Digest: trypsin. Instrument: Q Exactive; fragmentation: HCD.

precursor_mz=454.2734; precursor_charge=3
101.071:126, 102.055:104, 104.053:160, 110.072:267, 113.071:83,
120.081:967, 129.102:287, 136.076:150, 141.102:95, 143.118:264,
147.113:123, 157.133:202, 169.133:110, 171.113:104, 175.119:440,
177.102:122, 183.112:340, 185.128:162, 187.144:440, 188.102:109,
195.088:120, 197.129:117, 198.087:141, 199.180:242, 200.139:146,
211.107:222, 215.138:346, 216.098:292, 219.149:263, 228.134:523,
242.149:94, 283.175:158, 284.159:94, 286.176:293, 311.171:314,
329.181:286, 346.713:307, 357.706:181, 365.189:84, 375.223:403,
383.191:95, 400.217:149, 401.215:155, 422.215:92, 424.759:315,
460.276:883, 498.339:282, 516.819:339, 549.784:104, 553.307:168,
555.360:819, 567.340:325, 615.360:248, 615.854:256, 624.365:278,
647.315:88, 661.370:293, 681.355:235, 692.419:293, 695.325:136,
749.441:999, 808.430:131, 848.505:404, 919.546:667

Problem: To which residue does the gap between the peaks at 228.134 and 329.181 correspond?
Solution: The match is threonine (T): gap 101.047, residue mass 101.048.

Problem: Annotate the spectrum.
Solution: 175.119 (y1 +R); 498.339 (y4 +PLL); 555.360 (y5 +G); 692.419 (y6 +H); 346.713 (y6++); 749.441 (y7 +G); 375.223 (y7++); 848.505 (y8 +V); 424.759 (y8++); 919.546 (y9 +A); 460.276 (y9++); 516.819 (y10++ +I); 567.340 (y11++ +T); 624.365 (y12++ +N); 228.134 (b2 +IN); 329.181 (b3 +T); 615.360 (y12-H2O++); 615.854 (y12-NH3++); 211.107 (b2-NH3); 311.171 (b3-H2O); 200.139 (a2); 143.118 (int. AV-CO); 157.133 (int. IA-CO); 171.113 (int. AV); 185.128 (int. IA); 187.144 (int. TI-CO); 188.102 (int. NT-CO); 195.088 (int. GH); 197.129 (int. TI-H2O); 198.087 (int. NT-H2O); 215.138 (int. TI); 216.098 (int. NT); 286.176 (int. TIA); 400.217 (int. NTIA); 110.072 (imm(H))

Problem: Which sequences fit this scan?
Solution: INTIAVGHGPLLR
Reliability: firm

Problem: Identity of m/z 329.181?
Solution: The peak at m/z 329.181 is assigned to b3, which represents the first 3 residues (INT), charge 1+.

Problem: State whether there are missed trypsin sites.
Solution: It has none.